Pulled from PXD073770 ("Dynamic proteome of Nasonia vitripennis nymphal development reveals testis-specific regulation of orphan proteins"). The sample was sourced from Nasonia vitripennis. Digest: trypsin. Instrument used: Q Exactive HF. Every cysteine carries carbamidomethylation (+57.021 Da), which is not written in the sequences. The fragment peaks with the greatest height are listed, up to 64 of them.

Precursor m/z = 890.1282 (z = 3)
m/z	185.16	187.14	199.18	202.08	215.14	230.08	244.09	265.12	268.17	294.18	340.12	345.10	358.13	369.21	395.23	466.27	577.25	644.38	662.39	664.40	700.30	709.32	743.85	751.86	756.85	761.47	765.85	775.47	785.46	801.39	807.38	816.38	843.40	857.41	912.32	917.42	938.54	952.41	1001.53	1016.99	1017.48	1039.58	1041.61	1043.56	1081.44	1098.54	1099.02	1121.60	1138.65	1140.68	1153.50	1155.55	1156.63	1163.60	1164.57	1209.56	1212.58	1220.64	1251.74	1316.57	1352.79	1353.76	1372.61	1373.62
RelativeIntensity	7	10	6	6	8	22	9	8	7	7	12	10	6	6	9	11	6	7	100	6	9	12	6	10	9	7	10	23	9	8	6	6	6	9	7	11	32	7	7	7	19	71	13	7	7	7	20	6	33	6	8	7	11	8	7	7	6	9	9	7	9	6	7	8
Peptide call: NDDEDSVHKLYTLVTYIPVATFK - 90%
PTMs: none
Formula: C122H186N28O39
Calculated monoisotopic mass: 2667.3432 Da
Taxon: Nasonia vitripennis
Neutral mass: 2667.363 Da
Peak assignments: [(187.14, "TL-CO internal"), (202.08, "a2"), (215.14, "TL internal"), (230.08, "b2"), (265.12, "YT internal"), (268.17, "PVA internal"), (294.18, "y2"), (345.10, "b3"), (369.21, "PVAT internal"), (395.23, "y3"), (466.27, "y4"), (577.25, "b10++"), (644.38, "y6-H2O"), (662.39, "y6"), (700.30, "b12-H2O++"), (709.32, "b12++"), (756.85, "b13-H2O++"), (765.85, "b13++"), (775.47, "y7"), (857.41, "b15-NH3++"), (912.32, "b8"), (938.54, "y8"), (1039.58, "y9"), (1138.65, "y10"), (1153.50, "b10"), (1251.74, "y11"), (1316.57, "b11"), (1352.79, "y12")]